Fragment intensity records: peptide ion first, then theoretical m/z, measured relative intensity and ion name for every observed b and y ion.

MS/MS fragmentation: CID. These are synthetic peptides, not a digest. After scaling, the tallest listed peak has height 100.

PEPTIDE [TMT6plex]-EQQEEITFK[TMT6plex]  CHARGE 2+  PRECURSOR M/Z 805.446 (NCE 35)
```text
(359.213 : 41) (b1)
(369.242 : 3) (y4^2)
(376.276 : 58) (y1)
(487.271 : 37) (b2)
(498.284 : 2) (y6^2)
(523.344 : 52) (y2)
(615.330 : 46) (b3)
(624.392 : 100) (y3)
(737.476 : 76) (y4)
(744.373 : 66) (b4)
(866.518 : 63) (y5)
(873.415 : 96) (b5)
(986.499 : 83) (b6)
(995.561 : 48) (y6)
(1087.547 : 46) (b7)
(1123.620 : 30) (y7)
(1234.615 : 44) (b8)
(1251.678 : 40) (y8)
```

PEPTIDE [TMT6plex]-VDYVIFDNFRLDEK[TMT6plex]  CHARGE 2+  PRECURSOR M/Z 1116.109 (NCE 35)
```text
(329.239 : 1) (b1)
(376.276 : 9) (y1)
(444.266 : 31) (b2)
(505.318 : 35) (y2)
(575.825 : 14) (y7^2)
(607.329 : 12) (b3)
(620.345 : 4) (y3)
(633.338 : 1) (y8^2)
(706.397 : 26) (b4)
(733.429 : 7) (y4)
(749.898 : 4) (b10^2)
(763.414 : 4) (y10^2)
(806.440 : 3) (b11^2)
(812.948 : 3) (y11^2)
(819.481 : 26) (b5)
(863.954 : 36) (b12^2)
(889.530 : 4) (y5)
(894.480 : 100) (y12^2)
(928.475 : 16) (b13^2)
(951.994 : 8) (y13^2)
(966.550 : 8) (b6)
(1036.599 : 9) (y6)
(1081.577 : 82) (b7)
(1150.642 : 84) (y7)
(1195.620 : 5) (b8)
(1265.669 : 11) (y8)
(1342.688 : 3) (b9)
(1412.737 : 24) (y9)
(1498.789 : 7) (b10)
(1525.821 : 22) (y10)
(1611.873 : 3) (b11)
(1624.890 : 7) (y11)
(1726.900 : 53) (b12)
(1787.953 : 23) (y12)
(1855.943 : 11) (b13)
(1902.980 : 8) (y13)
```

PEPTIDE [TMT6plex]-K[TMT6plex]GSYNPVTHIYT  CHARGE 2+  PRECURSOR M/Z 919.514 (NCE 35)
```text
(396.213 : 2) (y3)
(472.745 : 2) (y8^2)
(533.272 : 3) (y4)
(553.324 : 3) (b6^2)
(587.428 : 3) (b1)
(602.858 : 8) (b7^2)
(634.320 : 3) (y5)
(644.450 : 17) (b2)
(653.382 : 26) (b8^2)
(721.911 : 69) (b9^2)
(731.482 : 1) (b3)
(778.453 : 100) (b10^2)
(830.441 : 5) (y7)
(859.985 : 86) (b11^2)
(894.545 : 2) (b4)
(1008.588 : 15) (b5)
(1105.641 : 1) (b6)
(1204.709 : 17) (b7)
(1251.600 : 1) (y11)
(1305.757 : 15) (b8)
```

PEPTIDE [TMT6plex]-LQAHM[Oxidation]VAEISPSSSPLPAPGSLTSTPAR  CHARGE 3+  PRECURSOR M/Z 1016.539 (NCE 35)
```text
(340.208 : 3) (b4^2)
(343.254 : 7) (b1)
(373.214 : 3) (y7^2)
(413.726 : 10) (b5^2)
(444.257 : 4) (y4)
(445.241 : 1) (y9^2)
(463.260 : 9) (b6^2)
(471.313 : 6) (b2)
(493.767 : 4) (y10^2)
(498.779 : 7) (b7^2)
(529.285 : 7) (y11^2)
(531.289 : 9) (y5)
(542.350 : 7) (b3)
(563.300 : 33) (b8^2)
(577.812 : 12) (y12^2)
(619.842 : 22) (b9^2)
(632.336 : 7) (y6)
(634.354 : 6) (y13^2)
(663.358 : 33) (b10^2)
(679.409 : 6) (b4)
(682.880 : 7) (y14^2)
(711.884 : 7) (b11^2)
(726.396 : 9) (y15^2)
(745.420 : 12) (y7)
(755.400 : 15) (b12^2)
(769.912 : 10) (y16^2)
(798.916 : 10) (b13^2)
(813.428 : 10) (y17^2)
(826.444 : 9) (b5)
(832.452 : 7) (y8)
(842.432 : 22) (b14^2)
(861.955 : 52) (y18^2)
(889.474 : 15) (y9)
(890.959 : 9) (b15^2)
(905.471 : 19) (y19^2)
(925.513 : 10) (b6)
(947.501 : 75) (b16^2)
(962.013 : 16) (y20^2)
(986.527 : 85) (y10)
(996.027 : 100) (b17^2)
(1026.534 : 4) (y21^2)
(1031.546 : 27) (b18^2)
(1057.564 : 9) (y11)
(1062.053 : 9) (y22^2)
(1080.072 : 7) (b19^2)
(1108.583 : 9) (b20^2)
(1111.587 : 7) (y23^2)
(1125.592 : 13) (b8)
(1152.099 : 7) (b21^2)
(1154.616 : 72) (y12)
(1185.104 : 4) (y24^2)
(1208.641 : 12) (b22^2)
(1238.677 : 25) (b9)
(1253.634 : 6) (y25^2)
(1267.700 : 6) (y13)
(1289.152 : 7) (y26^2)
(1302.681 : 10) (b24^2)
(1325.708 : 19) (b10)
(1353.204 : 12) (b25^2)
(1364.753 : 46) (y14)
(1401.731 : 6) (b26^2)
(1422.761 : 3) (b11)
(1437.250 : 6) (b27^2)
(1451.785 : 9) (y15)
(1509.793 : 3) (b12)
(1538.817 : 4) (y16)
(1596.825 : 3) (b13)
(1625.849 : 1) (y17)
(1683.857 : 4) (b14)
(1722.902 : 12) (y18)
(1809.934 : 7) (y19)
(1893.994 : 3) (b16)
```

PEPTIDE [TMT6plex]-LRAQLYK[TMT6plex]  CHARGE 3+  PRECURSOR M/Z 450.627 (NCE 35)
```text
(250.181 : 12) (b2^2)
(270.173 : 7) (y2^2)
(285.700 : 5) (b3^2)
(326.715 : 2) (y3^2)
(343.254 : 7) (b1)
(349.729 : 20) (b4^2)
(376.276 : 63) (y1)
(406.271 : 12) (b5^2)
(426.263 : 10) (y5^2)
(487.803 : 12) (b6^2)
(499.355 : 2) (b2)
(504.314 : 5) (y6^2)
(539.339 : 100) (y2)
(570.393 : 17) (b3)
(652.423 : 22) (y3)
(698.451 : 2) (b4)
(780.482 : 5) (y4)
(811.535 : 2) (b5)
(851.519 : 5) (y5)
(974.598 : 2) (b6)
```

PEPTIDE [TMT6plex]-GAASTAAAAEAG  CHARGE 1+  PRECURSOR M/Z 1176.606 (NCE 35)
```text
(358.229 : 3) (b2)
(429.266 : 6) (b3)
(516.298 : 9) (b4)
(617.346 : 18) (b5)
(688.383 : 38) (b6)
(759.420 : 62) (b7)
(830.457 : 77) (b8)
(901.494 : 63) (b9)
(1030.537 : 100) (b10)
(1101.574 : 65) (b11)
```

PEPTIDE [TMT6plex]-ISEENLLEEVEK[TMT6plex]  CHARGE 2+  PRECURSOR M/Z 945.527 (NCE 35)
```text
(343.254 : 34) (b1)
(376.276 : 71) (y1)
(430.286 : 19) (b2)
(488.282 : 2) (y6^2)
(505.318 : 52) (y2)
(544.824 : 5) (y7^2)
(559.329 : 44) (b3)
(604.387 : 72) (y3)
(688.371 : 68) (b4)
(733.429 : 72) (y4)
(774.404 : 6) (y11^2)
(802.414 : 82) (b5)
(862.472 : 85) (y5)
(915.498 : 97) (b6)
(975.556 : 74) (y6)
(1028.583 : 77) (b7)
(1088.640 : 36) (y7)
(1157.625 : 85) (b8)
(1202.683 : 65) (y8)
(1286.668 : 82) (b9)
(1331.726 : 44) (y9)
(1385.736 : 51) (b10)
(1460.768 : 19) (y10)
(1514.779 : 68) (b11)
(1547.800 : 100) (y11)
```

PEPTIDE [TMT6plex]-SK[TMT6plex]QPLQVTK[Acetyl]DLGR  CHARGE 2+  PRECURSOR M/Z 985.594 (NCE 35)
```text
(317.202 : 1) (b1)
(345.224 : 58) (y3)
(460.251 : 7) (y4)
(570.861 : 17) (b6^2)
(620.395 : 15) (b7^2)
(630.357 : 8) (y5)
(648.867 : 3) (y11^2)
(670.919 : 8) (b8^2)
(674.460 : 30) (b2)
(731.405 : 21) (y6)
(755.971 : 9) (b9^2)
(802.519 : 86) (b3)
(813.485 : 73) (b10^2)
(827.496 : 25) (y12^2)
(830.473 : 21) (y7)
(870.027 : 11) (b11^2)
(898.538 : 25) (b12^2)
(899.571 : 13) (b4)
(958.532 : 13) (y8)
(1012.656 : 22) (b5)
(1071.616 : 4) (y9)
(1140.714 : 34) (b6)
(1168.668 : 100) (y10)
(1239.782 : 24) (b7)
(1296.727 : 21) (y11)
(1340.830 : 7) (b8)
(1510.936 : 8) (b9)
(1625.963 : 93) (b10)
(1653.985 : 5) (y12)
(1739.047 : 4) (b11)
(1796.068 : 11) (b12)
```

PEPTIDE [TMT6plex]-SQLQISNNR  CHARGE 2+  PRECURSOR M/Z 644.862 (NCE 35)
```text
(289.162 : 10) (y2)
(317.202 : 19) (b1)
(403.205 : 6) (y3)
(445.261 : 40) (b2)
(490.237 : 28) (y4)
(558.345 : 42) (b3)
(603.321 : 25) (y5)
(686.403 : 100) (b4)
(731.379 : 30) (y6)
(799.488 : 67) (b5)
(844.464 : 31) (y7)
(886.520 : 22) (b6)
(972.522 : 23) (y8)
(1000.562 : 15) (b7)
(1114.605 : 24) (b8)
```

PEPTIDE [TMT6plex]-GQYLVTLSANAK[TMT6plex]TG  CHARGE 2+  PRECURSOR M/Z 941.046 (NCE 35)
```text
(287.192 : 3) (b1)
(415.250 : 15) (b2)
(439.251 : 1) (y7^2)
(534.345 : 10) (y3)
(578.314 : 32) (b3)
(595.851 : 1) (y10^2)
(605.382 : 14) (y4)
(652.393 : 1) (y11^2)
(691.398 : 66) (b4)
(719.425 : 20) (y5)
(733.924 : 3) (y12^2)
(790.466 : 82) (b5)
(797.954 : 2) (y13^2)
(853.006 : 58) (b12^2)
(877.494 : 100) (y7)
(891.514 : 30) (b6)
(903.530 : 40) (b13^2)
(990.578 : 25) (y8)
(1004.598 : 22) (b7)
(1091.630 : 87) (b8)
(1162.667 : 3) (b9)
(1190.694 : 37) (y10)
(1276.710 : 12) (b10)
(1303.778 : 18) (y11)
(1347.747 : 8) (b11)
(1466.842 : 9) (y12)
(1594.900 : 1) (y13)
```

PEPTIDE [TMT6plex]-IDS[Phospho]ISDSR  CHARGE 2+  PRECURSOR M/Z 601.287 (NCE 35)
```text
(175.119 : 13) (y1)
(262.151 : 100) (y2)
(289.151 : 2) (y5^2)
(343.254 : 5) (b1)
(372.650 : 4) (y6^2)
(377.178 : 7) (y3)
(430.163 : 3) (y7^2)
(458.281 : 28) (b2)
(464.210 : 12) (y4)
(577.294 : 36) (y5)
(625.280 : 4) (b3)
(738.364 : 3) (b4)
(744.292 : 13) (y6)
(825.396 : 8) (b5)
(859.319 : 4) (y7)
(940.423 : 63) (b6)
(1027.455 : 6) (b7)
```

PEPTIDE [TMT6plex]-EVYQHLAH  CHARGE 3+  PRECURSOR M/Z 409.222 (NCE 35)
```text
(156.077 : 39) (y1)
(170.603 : 2) (y3^2)
(227.114 : 25) (y2)
(239.132 : 32) (y4^2)
(303.161 : 5) (y5^2)
(340.198 : 43) (y3)
(359.213 : 26) (b1)
(384.693 : 11) (y6^2)
(434.227 : 24) (y7^2)
(443.735 : 70) (b5^2)
(458.281 : 100) (b2)
(477.257 : 77) (y4)
(500.277 : 67) (b6^2)
(535.795 : 60) (b7^2)
(605.315 : 9) (y5)
(621.345 : 59) (b3)
(749.403 : 36) (b4)
(768.379 : 2) (y6)
```

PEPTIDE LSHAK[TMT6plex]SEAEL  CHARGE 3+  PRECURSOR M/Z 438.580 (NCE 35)
```text
(132.102 : 3) (y1)
(201.123 : 1) (b2)
(261.145 : 1) (y2)
(332.182 : 2) (y3)
(383.742 : 3) (b5^2)
(427.258 : 5) (b6^2)
(491.780 : 6) (b7^2)
(527.298 : 16) (b8^2)
(548.256 : 2) (y5)
(591.819 : 100) (b9^2)
(600.825 : 4) (y9^2)
```